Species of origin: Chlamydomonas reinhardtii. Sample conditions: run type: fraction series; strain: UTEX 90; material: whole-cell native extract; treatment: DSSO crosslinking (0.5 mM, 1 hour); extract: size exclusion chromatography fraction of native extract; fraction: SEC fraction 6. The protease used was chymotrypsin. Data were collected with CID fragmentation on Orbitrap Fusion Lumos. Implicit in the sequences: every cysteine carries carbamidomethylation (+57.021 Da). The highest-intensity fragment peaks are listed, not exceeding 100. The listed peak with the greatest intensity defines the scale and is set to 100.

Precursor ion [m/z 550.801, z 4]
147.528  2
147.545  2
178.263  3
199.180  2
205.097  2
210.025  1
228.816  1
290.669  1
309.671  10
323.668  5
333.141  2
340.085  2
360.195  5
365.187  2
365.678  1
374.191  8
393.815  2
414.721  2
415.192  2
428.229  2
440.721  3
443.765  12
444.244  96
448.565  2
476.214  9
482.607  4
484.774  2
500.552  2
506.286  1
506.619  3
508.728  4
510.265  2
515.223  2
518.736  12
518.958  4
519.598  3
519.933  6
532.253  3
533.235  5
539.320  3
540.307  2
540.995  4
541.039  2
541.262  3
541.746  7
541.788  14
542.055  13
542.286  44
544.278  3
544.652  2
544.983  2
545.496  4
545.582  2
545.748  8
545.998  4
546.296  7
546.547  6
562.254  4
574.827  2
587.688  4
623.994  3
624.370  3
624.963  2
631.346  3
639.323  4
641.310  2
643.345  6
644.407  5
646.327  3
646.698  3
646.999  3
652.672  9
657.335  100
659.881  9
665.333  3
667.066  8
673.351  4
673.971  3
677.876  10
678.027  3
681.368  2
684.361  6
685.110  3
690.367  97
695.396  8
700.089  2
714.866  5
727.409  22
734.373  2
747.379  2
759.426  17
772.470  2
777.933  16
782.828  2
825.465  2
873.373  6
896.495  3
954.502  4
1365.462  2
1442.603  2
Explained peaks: {"y6+": 644.407, "y7+ +Q": 772.470, "y12++": 677.876, "y13++ +V": 727.409, "y14++ +T": 777.933, "y14+++": 518.958, "y17+++ +RQV": 646.698, "b5+": 646.327, "b5++": 323.668, "b6+ +T": 747.379, "b6++": 374.191, "b11++": 665.333, "b12++ +V": 714.866, "b13+++ +Q": 519.598, "b17+++": 652.672, "b18+++ +I": 690.367, "y9-H2O++": 484.774, "b6-H2O++": 365.187, "b6-NH3++": 365.678, "b7-H2O++": 414.721, "p-H2O++++": 546.296, "p-NH3++++": 546.547}
ID: FDRQVTVDRPDVQGRVSIL, 99%
Molecular formula: C95H158N30O30; Matched intensity: 28%; Bonds covered: 9 of 18; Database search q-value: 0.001; From protein: AAA+ ATPase domain-containing protein (CHLRE_12g485800v5, A8IL08); Neutral mass: 2199.175 Da; Stretches of unproven order: F1-D2, R3-V5, D8-D11, G14-S17